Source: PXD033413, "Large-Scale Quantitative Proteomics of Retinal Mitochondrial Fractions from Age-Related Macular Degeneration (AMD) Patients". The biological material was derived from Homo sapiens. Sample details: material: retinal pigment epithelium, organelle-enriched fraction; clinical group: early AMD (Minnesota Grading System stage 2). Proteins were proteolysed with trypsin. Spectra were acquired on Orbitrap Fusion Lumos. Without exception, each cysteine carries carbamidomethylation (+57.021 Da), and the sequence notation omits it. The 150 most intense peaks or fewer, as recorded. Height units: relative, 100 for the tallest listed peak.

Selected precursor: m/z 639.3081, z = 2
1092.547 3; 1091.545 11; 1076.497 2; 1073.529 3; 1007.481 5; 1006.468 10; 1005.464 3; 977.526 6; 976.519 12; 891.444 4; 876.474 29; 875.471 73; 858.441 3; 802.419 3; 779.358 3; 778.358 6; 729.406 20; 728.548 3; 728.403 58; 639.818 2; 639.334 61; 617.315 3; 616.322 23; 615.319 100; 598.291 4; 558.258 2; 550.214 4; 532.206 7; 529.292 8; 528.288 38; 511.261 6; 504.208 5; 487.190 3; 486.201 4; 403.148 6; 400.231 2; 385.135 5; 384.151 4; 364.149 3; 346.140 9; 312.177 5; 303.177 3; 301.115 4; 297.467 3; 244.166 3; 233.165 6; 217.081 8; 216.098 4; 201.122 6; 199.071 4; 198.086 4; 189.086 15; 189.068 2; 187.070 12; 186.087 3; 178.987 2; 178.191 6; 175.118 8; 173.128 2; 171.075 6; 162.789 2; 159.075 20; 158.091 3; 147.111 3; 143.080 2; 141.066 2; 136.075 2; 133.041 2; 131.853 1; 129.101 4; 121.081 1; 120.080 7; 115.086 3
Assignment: unassigned
Neutral mass: 1276.602 Da